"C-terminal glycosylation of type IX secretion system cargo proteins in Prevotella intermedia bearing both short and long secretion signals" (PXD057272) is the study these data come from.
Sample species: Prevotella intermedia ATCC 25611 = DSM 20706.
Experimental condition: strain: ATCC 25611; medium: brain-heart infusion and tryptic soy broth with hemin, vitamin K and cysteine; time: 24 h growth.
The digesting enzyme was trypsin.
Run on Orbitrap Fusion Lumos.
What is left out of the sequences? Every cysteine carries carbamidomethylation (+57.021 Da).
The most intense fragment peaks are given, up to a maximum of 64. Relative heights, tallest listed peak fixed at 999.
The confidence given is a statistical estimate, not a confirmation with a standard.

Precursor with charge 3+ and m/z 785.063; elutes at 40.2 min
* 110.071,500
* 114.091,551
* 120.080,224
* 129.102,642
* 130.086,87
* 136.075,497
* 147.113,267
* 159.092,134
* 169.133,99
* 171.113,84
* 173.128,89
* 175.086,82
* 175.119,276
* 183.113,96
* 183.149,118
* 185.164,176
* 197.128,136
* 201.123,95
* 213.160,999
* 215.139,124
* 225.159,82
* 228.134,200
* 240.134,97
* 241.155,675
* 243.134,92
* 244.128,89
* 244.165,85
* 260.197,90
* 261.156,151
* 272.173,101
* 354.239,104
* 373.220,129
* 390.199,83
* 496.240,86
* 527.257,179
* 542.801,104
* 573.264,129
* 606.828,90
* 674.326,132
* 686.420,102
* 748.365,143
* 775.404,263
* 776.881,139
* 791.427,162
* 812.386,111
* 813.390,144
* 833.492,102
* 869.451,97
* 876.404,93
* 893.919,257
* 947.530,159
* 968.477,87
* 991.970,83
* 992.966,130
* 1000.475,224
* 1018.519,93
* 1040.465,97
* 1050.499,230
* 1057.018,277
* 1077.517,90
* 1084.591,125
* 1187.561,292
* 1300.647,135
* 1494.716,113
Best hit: (ac)-VVINVYEGHLHGYGVFHENK [fair]
What each peak is: y1 (147.11); y2 (261.16); y3 (390.20); y4 (527.26); y5 (674.33); y9 (1050.50); y10 (1187.56); y11 (1300.65); y13 (1494.72); y14++ (812.39); y15++ (893.92); y17++ (1000.48); y18++ (1057.02); b2 (241.16); b3 (354.24); y1-H2O (129.10); y1-NH3 (130.09); y2-NH3 (244.13); y7-NH3 (813.39); y17-NH3++ (991.97); a1 (114.09); a2 (213.16); internal IN (228.13); imm H (110.07); imm F (120.08); imm Y (136.08)